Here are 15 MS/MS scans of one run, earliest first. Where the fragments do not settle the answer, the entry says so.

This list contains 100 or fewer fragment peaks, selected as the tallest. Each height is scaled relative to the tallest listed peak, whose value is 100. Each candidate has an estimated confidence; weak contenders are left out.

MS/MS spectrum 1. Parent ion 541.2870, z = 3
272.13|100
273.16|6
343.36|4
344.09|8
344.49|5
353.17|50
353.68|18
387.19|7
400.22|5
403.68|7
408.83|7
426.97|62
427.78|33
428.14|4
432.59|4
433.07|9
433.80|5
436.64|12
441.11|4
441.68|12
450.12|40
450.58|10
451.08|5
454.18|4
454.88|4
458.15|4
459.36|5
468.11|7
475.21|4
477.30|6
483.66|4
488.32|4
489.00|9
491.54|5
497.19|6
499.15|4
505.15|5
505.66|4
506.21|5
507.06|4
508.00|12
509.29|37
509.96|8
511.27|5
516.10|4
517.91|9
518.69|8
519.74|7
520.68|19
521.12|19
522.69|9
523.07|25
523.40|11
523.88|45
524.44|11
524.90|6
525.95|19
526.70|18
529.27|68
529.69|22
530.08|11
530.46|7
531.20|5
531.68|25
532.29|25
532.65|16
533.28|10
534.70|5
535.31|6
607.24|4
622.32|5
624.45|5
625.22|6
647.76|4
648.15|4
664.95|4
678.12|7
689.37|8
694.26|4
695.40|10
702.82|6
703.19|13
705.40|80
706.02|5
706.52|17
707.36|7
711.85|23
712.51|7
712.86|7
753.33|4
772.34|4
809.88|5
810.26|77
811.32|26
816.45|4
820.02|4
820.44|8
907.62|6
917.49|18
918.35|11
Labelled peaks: y4 at 509.29 | y6 +PV at 705.40 | y6(2+) at 353.17 | y8 +TT at 907.62 | y12(2+) at 711.85 | y13(3+) +K at 517.91 | b4 at 458.15 | b7 +QET at 816.45 | b8 +T at 917.49 | b9(2+) +P at 508.00 | b8 13C at 918.35
Hits:
- AKEEQETTPVFSKK [almost certain]
Mass error: +2.0 ppm

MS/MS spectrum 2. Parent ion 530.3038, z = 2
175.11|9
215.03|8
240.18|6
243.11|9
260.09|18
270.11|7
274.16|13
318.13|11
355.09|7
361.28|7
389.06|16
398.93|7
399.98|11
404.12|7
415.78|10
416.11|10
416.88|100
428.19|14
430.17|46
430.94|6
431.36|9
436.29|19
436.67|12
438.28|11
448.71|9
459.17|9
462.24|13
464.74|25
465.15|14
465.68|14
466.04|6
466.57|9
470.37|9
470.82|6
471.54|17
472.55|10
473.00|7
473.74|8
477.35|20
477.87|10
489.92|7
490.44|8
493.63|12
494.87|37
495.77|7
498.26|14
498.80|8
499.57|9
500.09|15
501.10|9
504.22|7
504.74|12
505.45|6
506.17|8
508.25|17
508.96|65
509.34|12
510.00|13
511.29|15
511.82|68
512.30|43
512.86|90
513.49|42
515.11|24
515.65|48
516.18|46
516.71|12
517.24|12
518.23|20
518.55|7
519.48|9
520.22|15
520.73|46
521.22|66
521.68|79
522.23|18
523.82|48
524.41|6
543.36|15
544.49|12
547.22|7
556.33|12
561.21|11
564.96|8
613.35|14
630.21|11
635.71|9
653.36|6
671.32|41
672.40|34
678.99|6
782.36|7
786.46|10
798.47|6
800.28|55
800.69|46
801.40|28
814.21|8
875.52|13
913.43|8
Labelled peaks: y1 +R at 175.11 | y2 +V at 274.16 | y4 +GV at 430.17 | y5 +L at 543.36 | y6 +Q at 671.32 | y7 +E at 800.28 | y8(2+) +K at 464.74 | b2 +MK at 260.09 | b3 +E at 389.06 | b5 +QL at 630.21 | y3-H2O at 355.09 | y6-H2O at 653.36 | y7-H2O at 782.36 | b2-NH3 at 243.11 | b4-NH3 at 500.09 | precursor-H2O(2+) at 521.68
Hits:
- MKEQLGVVR [almost certain]
Mass error: +2.3 ppm

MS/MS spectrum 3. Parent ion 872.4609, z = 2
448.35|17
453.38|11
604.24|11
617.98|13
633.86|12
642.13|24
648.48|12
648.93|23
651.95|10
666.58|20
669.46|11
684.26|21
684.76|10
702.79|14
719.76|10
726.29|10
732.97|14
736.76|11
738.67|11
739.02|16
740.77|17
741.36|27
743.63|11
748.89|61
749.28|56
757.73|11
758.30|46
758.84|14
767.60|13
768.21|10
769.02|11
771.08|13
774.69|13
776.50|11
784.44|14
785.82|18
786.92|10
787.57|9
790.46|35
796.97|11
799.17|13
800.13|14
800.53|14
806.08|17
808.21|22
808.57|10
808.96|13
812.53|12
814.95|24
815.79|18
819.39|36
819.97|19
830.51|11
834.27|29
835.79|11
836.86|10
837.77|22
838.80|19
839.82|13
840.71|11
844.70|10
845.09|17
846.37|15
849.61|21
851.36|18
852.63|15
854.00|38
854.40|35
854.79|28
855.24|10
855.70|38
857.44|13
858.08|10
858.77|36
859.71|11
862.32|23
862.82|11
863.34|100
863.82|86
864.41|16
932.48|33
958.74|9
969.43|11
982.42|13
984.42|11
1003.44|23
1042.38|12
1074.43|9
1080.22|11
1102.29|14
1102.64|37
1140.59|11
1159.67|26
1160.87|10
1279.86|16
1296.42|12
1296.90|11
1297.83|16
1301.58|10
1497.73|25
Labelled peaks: y4 at 448.35 | y6 +GH at 642.13 | y7 +V at 741.36 | y8 +A at 812.53 | y11 +QSL at 1140.59 | b5 at 604.24 | b7 +QS at 819.39 | b8 +L at 932.48 | b9 +A at 1003.44 | b10 +V at 1102.64 | b11 +G at 1159.67 | b14(2+) +HAE at 748.89 | precursor-H2O(2+) at 863.34
Hits:
- RGYNIQSLAVGHAETK [almost certain]
Mass error: +0.5 ppm

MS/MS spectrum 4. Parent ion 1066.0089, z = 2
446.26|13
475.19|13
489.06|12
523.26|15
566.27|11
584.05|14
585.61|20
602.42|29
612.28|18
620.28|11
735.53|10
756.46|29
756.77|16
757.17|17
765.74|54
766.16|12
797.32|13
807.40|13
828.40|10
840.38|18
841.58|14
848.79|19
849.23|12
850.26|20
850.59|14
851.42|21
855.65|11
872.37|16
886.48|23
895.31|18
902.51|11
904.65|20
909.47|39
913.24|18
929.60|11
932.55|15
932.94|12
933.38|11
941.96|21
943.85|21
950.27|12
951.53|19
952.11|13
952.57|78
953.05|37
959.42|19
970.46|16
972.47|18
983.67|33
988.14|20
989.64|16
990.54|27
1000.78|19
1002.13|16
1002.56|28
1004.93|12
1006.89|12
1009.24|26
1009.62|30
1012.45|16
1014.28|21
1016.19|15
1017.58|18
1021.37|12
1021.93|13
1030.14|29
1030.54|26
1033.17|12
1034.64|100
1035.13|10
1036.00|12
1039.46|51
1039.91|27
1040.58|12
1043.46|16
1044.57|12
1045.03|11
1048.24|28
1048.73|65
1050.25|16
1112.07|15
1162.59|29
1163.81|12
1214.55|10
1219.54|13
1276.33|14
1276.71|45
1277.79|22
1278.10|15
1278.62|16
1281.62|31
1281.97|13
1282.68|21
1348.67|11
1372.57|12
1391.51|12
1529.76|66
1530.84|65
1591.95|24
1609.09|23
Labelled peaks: y4 at 523.26 | y7 +PTE at 850.59 | y10 +PTN at 1162.59 | y11 +G at 1219.54 | y12 +G at 1276.71 | y15 +PGV at 1529.76 | y15(2+) at 765.74 | b6 at 602.42 | b8 +PG at 756.46 | b14 at 1281.62 | b11-H2O at 951.53 | y12 13C at 1277.79 | y15 13C at 1530.84
Hits:
- SQVTGEPGVGGPTNPTESFNR [highly likely]
Mass error: +2.6 ppm

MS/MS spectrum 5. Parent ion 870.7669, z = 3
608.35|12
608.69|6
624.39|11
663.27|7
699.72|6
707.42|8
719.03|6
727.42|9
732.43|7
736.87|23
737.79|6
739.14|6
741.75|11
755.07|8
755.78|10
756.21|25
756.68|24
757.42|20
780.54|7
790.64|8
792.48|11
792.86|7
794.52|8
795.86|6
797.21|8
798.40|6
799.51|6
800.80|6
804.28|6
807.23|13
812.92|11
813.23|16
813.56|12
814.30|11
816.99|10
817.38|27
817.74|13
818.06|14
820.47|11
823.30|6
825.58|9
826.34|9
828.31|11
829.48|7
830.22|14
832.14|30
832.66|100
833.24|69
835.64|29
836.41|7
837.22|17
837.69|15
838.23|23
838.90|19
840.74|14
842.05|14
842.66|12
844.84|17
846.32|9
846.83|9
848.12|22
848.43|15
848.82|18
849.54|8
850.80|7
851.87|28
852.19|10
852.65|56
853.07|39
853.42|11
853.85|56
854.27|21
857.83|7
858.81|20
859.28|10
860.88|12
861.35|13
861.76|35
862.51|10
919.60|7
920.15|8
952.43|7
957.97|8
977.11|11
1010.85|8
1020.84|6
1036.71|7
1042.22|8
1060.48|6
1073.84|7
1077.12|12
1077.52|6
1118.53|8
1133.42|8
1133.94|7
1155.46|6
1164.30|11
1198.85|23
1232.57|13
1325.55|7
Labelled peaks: y6 at 707.42 | y11 at 1325.55 | y11(2+) at 663.27 | y15(2+) at 919.60 | y16(2+) +D at 977.11 | y18(2+) +AE at 1077.12 | b16(2+) at 952.43 | b20(2+) at 1164.30 | b21(2+) +H at 1232.57 | y12(2+) or b12-H2O(2+) at 727.42 | b7-NH3 or y19(3+) at 756.21
Hits:
- SQEIAEDVREKWETSDNPIVHK [highly likely]
Mass error: +2.6 ppm

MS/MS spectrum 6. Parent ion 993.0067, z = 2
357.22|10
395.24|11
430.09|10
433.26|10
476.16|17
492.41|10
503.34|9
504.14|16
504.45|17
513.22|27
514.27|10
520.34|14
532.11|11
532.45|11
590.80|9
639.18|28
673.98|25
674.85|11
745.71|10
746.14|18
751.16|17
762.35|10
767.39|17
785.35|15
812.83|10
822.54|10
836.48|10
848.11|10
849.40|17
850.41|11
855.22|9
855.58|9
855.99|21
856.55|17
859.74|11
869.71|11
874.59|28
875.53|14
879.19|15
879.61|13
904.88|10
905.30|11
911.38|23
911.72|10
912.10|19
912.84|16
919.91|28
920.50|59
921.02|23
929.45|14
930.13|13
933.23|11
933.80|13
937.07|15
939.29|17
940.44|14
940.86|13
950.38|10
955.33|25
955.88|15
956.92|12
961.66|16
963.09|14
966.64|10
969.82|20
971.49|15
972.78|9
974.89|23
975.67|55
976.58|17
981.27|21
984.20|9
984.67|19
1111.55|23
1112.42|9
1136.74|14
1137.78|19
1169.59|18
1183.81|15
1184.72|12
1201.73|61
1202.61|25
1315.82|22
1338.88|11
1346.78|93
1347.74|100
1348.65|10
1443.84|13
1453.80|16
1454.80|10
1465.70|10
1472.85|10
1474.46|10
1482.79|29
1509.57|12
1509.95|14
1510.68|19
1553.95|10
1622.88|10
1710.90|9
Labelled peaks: y4 at 433.26 | y5 +V at 532.45 | y8 +KVD at 874.59 | y10 +FD at 1136.74 | y12 +PI at 1346.78 | y12(2+) at 673.98 | y13 +Y at 1509.95 | y15(2+) +AE at 855.58 | b4 at 476.16 | b5 +Y at 639.18 | b7 +PI at 849.40 | b9 +FD at 1111.55 | b11 +KV at 1338.88 | b12 +D at 1453.80 | precursor-H2O(2+) at 984.20 | b7 13C at 850.41 | y8 13C at 875.53 | b9 13C at 1112.42 | b12 13C at 1454.80
Hits:
- FKAEYPIFDKVDVNGDK [almost certain]
Mass error: +2.3 ppm

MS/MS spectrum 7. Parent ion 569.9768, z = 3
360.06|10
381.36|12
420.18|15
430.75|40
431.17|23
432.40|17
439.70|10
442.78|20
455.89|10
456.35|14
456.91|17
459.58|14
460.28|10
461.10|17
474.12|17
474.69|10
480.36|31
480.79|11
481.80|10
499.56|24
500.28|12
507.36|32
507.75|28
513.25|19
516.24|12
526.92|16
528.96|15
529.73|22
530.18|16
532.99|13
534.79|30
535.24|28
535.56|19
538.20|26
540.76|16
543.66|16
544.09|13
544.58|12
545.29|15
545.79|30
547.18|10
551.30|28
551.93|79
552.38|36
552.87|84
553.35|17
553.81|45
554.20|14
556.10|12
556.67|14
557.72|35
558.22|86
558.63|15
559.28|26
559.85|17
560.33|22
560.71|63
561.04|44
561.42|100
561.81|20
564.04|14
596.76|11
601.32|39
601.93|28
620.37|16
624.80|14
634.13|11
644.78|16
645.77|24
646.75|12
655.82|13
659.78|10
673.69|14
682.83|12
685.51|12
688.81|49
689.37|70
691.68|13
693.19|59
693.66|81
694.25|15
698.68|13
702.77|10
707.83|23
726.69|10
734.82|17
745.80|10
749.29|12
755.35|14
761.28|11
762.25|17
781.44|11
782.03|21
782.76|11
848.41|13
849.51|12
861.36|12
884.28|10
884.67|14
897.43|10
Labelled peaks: y3 +LC[Carbamidomethyl]K at 420.18 | y4 +S at 507.36 | y5 +L at 620.37 | y7 +VE at 848.41 | b7(2+) at 381.36 | b8(2+) +V at 430.75 | b9(2+) +V at 480.36 | b11(2+) +EL at 601.32
Hits:
- HVIANPEVVELSLC[Carbamidomethyl]K [almost certain]
Mass error: +3.5 ppm

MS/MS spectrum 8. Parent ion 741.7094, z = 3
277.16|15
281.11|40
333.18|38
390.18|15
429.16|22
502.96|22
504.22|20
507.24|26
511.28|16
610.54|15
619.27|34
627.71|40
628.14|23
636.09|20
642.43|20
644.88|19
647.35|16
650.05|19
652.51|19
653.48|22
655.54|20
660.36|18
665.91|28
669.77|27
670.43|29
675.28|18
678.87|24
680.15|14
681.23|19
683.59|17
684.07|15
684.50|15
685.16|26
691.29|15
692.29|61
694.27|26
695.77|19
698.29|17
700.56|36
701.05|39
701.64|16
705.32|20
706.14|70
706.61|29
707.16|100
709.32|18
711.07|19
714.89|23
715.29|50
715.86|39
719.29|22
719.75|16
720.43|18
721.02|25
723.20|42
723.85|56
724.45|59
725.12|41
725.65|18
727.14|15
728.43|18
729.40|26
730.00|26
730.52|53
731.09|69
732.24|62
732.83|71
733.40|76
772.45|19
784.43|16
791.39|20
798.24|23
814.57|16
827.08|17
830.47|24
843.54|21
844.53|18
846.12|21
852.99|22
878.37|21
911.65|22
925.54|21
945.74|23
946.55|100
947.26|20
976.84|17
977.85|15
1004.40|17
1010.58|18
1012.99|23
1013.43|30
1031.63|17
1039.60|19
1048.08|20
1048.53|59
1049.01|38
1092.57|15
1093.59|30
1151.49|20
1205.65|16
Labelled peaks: y2 +WK at 333.18 | y5 +KGE at 647.35 | y7 +PV at 843.54 | y13(2+) at 784.43 | y19(2+) at 1048.08 | b10 at 1031.63 | b16(2+) at 852.99 | y6-H2O at 728.43 | b5-NH3 at 511.28 | b14-H2O(2+) at 730.52
Hits:
- KAEAQGAEFVSFDPVKGEWK [highly likely]
Mass error: +2.5 ppm

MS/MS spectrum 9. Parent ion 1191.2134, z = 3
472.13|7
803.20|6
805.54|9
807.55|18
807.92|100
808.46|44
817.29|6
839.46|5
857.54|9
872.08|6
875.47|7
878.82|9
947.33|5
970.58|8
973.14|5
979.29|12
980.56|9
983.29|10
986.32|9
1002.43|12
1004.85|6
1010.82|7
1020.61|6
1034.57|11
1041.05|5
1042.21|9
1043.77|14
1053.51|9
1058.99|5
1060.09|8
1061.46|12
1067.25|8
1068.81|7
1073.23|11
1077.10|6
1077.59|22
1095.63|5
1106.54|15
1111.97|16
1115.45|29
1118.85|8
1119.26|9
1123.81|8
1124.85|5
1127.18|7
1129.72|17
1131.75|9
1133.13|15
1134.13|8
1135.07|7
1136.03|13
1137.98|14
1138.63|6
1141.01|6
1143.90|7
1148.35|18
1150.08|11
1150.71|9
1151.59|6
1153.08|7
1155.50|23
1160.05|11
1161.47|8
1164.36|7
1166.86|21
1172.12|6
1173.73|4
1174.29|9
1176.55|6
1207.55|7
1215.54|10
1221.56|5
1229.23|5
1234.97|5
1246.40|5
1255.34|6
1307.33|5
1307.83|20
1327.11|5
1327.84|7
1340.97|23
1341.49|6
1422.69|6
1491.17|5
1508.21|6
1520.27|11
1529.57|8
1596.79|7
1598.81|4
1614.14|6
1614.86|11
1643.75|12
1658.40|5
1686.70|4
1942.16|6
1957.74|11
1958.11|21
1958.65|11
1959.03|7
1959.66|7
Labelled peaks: y14 at 1307.83 | y17 +PPI at 1614.86 | y17(2+) at 807.92 | y18(2+) +V at 857.54 | y23(2+) at 1106.54 | y27(2+) at 1340.97 | b19 at 1958.11 | b22(2+) +PPI at 1133.13 | b33(2+) at 1598.81 | y12-H2O at 1131.75 | y17-H2O at 1596.79 | b9-NH3 at 875.47 | y20(2+) or b19-H2O(2+) at 970.58
Hits:
- GSGVYNLSNPNEQTGNPEVPPISASDDGGEAAASNR [about even]

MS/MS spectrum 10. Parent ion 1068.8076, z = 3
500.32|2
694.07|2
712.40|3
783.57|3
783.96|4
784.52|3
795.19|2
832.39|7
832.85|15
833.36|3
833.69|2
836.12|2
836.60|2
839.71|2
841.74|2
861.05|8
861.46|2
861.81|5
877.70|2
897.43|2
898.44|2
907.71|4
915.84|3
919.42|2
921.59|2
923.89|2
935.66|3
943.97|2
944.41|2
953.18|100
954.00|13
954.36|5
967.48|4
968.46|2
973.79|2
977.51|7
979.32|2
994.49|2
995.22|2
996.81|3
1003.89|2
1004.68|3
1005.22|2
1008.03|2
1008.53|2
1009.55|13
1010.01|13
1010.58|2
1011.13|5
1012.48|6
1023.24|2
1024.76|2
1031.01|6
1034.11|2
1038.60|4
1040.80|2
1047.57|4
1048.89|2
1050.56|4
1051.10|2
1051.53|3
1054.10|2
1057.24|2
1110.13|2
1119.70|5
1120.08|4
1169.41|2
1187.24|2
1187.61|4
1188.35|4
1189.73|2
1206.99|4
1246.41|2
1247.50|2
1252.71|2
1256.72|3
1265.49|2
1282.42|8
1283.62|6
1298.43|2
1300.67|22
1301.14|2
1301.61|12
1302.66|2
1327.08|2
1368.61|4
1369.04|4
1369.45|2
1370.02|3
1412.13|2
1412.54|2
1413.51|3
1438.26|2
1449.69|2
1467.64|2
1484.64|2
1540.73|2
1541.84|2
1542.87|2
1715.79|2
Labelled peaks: y6 at 712.40 | y7 +A at 783.57 | y8 +N at 897.43 | y15(2+) at 783.96 | y16(2+) +P at 832.85 | y17(2+) +G at 861.05 | y19(2+) +PS at 953.18 | y27(2+) at 1368.61 | b9 at 967.48 | b11 +GY at 1187.61 | b12 +L at 1300.67 | b12-H2O at 1282.42
Hits:
- MSYSPQTGDGYLPSGPPPPSGYANAMYEGGR [almost certain]
Mass error: +1.4 ppm

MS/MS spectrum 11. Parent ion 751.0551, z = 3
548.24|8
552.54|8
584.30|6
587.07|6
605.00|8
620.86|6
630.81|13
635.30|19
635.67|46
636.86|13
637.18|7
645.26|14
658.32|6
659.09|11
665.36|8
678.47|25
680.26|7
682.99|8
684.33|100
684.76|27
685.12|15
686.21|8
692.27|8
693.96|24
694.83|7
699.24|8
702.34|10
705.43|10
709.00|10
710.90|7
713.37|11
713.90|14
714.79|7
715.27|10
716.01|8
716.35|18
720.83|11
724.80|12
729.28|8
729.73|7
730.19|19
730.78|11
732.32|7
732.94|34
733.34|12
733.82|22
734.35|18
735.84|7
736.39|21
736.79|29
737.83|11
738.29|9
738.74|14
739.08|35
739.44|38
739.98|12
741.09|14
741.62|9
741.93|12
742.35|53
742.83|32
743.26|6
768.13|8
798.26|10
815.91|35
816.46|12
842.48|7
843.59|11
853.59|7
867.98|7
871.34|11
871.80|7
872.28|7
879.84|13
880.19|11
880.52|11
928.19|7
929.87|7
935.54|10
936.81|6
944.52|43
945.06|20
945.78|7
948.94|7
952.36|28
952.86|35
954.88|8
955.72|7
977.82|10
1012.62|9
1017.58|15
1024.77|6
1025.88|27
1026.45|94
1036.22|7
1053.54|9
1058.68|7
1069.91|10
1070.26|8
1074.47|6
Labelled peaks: y11(2+) at 605.00 | y14(2+) +GAF at 742.35 | y15(2+) +F at 815.91 | y16(2+) +Q at 880.19 | y17(2+) +E at 944.52 | y18(3+) +Y at 684.33 | y13(2+) or b13(2+) at 713.90 | y18(2+) or b9-NH3 at 1026.45
Hits:
- LSYEQFGAFLGNVKDLNAHK [almost certain]
Mass error: +0.1 ppm

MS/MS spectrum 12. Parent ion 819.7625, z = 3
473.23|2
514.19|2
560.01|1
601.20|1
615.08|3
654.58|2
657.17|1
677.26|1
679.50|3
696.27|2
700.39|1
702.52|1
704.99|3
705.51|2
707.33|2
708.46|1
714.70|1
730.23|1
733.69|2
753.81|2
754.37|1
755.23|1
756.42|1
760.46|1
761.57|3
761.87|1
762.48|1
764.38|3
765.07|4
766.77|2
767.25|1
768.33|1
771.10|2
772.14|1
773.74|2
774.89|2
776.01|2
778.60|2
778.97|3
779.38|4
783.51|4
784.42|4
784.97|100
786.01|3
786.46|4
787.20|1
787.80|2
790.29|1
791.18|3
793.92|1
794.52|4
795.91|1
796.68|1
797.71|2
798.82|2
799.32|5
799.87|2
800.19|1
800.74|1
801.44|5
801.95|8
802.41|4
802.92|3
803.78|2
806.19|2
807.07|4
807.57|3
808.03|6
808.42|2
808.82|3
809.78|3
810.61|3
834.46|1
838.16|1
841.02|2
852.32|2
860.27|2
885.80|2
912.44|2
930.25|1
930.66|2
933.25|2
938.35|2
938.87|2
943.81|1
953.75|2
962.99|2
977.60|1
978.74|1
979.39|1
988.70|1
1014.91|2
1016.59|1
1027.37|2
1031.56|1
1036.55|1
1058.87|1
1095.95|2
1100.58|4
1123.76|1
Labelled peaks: y3 +YYK at 473.23 | b13(2+) at 764.38 | y7-H2O at 912.44
Hits:
- LKNIINEFQEQGLNTELYYK [about even]
- EKSDEIVEVREEIEEAVKPTK [less likely]

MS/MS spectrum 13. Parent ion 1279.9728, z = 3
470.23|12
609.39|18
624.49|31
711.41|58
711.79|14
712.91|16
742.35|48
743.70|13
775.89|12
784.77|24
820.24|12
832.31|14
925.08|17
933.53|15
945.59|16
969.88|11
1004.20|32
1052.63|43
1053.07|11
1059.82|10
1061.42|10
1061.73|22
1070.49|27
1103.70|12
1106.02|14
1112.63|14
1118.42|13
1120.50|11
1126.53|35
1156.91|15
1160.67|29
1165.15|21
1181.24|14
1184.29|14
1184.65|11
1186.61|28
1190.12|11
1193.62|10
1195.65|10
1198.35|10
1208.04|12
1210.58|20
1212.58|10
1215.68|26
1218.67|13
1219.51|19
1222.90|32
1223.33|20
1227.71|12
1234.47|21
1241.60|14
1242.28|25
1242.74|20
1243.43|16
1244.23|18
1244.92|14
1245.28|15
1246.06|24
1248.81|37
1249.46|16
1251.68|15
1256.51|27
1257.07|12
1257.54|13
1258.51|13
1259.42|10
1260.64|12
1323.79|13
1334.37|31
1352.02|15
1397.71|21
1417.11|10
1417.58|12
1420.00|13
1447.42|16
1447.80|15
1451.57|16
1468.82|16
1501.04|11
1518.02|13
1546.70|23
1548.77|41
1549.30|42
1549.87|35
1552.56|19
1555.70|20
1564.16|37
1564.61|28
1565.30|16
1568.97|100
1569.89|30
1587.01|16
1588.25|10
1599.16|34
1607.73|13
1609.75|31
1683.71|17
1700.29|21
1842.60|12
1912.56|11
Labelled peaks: y6 at 624.49 | y7 +S at 711.41 | y10 +PYV at 1070.49 | y11 +N at 1184.65 | y15 at 1568.97 | y25(2+) at 1242.28 | y31(2+) at 1548.77 | b7 at 742.35 | b14 at 1468.82 | b19(2+) at 933.53 | b24(2+) at 1184.29 | b31(2+) at 1564.16 | b32(2+) +S at 1607.73 | b11-H2O at 1112.63 | b12-NH3 at 1241.60 | b23-H2O(2+) at 1126.53 | y32(2+) or b32-H2O(2+) at 1599.16 | y15 13C at 1569.89
Hits:
- LDPTDVTPPPPQPIPTGAAATTMPAESNPYVSPSPAPR [highly likely]
Mass error: +0.9 ppm

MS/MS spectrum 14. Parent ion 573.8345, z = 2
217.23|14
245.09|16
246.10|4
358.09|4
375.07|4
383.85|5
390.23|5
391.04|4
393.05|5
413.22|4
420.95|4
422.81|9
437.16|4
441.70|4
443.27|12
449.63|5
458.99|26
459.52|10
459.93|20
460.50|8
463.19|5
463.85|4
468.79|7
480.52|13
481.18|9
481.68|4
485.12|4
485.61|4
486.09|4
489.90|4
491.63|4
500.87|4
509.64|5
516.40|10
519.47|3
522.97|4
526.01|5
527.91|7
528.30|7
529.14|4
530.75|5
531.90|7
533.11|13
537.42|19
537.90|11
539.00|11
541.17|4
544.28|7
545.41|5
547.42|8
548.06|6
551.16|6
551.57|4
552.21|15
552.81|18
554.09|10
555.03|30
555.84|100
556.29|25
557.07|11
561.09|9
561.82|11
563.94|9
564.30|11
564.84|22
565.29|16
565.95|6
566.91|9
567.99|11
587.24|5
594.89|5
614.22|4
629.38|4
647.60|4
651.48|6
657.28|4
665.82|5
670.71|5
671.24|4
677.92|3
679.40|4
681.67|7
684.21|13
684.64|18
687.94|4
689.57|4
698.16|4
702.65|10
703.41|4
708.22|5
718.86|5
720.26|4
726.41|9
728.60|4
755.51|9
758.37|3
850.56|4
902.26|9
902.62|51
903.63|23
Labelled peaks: y6 at 684.64 | y7 +A at 755.51 | y8 +F at 902.62 | b2 +MI at 245.09 | b4 +FA at 463.19 | a2 at 217.23 | precursor-H2O(2+) at 564.84 | y8 13C at 903.63
Hits:
- MIFAPLDLVK [highly likely]
Mass error: +2.3 ppm

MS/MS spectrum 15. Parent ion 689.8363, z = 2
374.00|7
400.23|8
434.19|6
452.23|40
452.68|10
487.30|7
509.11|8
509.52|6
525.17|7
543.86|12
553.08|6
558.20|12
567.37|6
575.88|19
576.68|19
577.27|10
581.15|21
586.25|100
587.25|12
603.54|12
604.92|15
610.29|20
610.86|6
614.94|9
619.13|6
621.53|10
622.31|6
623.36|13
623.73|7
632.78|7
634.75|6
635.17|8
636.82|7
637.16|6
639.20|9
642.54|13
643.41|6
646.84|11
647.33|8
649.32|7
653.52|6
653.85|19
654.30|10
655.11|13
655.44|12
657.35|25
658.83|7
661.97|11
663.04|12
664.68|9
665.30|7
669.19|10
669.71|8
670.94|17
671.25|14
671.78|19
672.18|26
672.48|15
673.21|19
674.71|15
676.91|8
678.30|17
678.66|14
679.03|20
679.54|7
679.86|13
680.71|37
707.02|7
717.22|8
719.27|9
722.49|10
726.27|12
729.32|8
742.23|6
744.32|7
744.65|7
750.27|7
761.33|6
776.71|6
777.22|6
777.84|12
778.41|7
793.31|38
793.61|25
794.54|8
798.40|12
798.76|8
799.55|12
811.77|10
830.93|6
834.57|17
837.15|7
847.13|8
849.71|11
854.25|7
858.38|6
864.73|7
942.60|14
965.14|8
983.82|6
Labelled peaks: y4 at 452.23 | y5 +E at 581.15 | y7 +VL at 793.31 | b4 at 487.30 | b5 +V at 586.25 | b7 +VL at 798.40 | y4-H2O at 434.19 | a5 at 558.20 | precursor-H2O(2+) at 680.71 | b5 13C at 587.25
Hits:
- [Gln->pyro-Glu]-QDPYVVLEYGGR [highly likely]
Mass error: +1.1 ppm

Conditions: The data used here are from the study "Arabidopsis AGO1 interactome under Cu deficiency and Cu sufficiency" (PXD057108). Sample organism: Arabidopsis thaliana. The sample: strain: Col-0; material: seedlings; time: 12 days growth; extract: Strep-Tactin affinity purification of TST-AGO1 complexes. The peptides result from digestion with trypsin. Setup: Orbitrap Fusion, CID. Low-resolution MS/MS; allow 0.5 m/z on fragment masses.